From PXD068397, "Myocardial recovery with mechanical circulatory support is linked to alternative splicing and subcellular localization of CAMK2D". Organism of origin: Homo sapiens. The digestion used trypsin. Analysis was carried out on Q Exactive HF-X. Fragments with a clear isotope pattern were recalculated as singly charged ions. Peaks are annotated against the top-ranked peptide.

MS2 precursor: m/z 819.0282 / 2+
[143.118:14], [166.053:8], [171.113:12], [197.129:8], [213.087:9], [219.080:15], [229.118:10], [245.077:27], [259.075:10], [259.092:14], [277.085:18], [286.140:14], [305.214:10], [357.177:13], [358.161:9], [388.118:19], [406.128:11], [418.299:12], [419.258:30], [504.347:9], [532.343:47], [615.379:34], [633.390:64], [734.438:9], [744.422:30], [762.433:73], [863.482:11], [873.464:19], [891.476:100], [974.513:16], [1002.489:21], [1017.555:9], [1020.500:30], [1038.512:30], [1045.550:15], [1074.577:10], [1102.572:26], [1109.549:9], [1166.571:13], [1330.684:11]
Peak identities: 418.299 [b1 +[TMTpro]-L], 734.438 [y4-H2O], 305.214 [whole tag]
Peptide: [TMTpro]-LLLQLEATK[TMTpro] 60%; or other 40%
Measured neutral mass: 1636.042 Da